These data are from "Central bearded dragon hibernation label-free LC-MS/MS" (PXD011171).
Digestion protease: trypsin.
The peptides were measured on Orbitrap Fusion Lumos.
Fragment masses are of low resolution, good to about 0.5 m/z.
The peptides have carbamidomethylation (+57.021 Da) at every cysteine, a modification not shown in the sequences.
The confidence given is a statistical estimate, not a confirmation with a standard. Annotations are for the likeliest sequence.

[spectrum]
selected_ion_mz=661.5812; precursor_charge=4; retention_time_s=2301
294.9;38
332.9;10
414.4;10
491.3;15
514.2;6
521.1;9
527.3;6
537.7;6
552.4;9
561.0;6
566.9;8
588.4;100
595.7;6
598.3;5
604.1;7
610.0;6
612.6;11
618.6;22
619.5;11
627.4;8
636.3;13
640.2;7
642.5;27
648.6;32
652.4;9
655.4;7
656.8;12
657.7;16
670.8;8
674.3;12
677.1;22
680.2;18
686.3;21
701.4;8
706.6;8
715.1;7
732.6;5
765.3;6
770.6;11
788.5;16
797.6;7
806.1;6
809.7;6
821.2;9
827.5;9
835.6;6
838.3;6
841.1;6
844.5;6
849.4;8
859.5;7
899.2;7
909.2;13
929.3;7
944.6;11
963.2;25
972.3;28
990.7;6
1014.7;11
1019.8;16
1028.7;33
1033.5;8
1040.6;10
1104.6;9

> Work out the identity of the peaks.
491.3 y5, 588.4 y6, 294.9 y6^2, 701.4 y7, 788.5 y8, 859.5 y9, 1033.5 y11, 1104.6 y12, 674.3 y14^2, 835.6 y17^2, 909.2 y18^2, 990.7 y19^2, 527.3 b4, 332.9 b5^2, 827.5 b6, 414.4 b6^2, 552.4 b8^2, 806.1 b13^2, 849.4 b14^2, 566.9 b14^3, 972.3 b17^2, 648.6 b17^3, 1028.7 b18^2, 686.3 b18^3, 963.2 b17-H2O^2, 1019.8 b18-H2O^2, 706.6 b11^2 or y20^3, 770.6 b12^2 or y8-H2O

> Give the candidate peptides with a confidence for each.
RIEQHYFEGHNKASSASLPSSAAR, 0.99

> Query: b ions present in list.
b4, b5, b6, b8, b13, b14, b17 and b18.

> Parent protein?
Metaxin-2 (MTX2, A0A6J0UUM1), residues 248 to 271.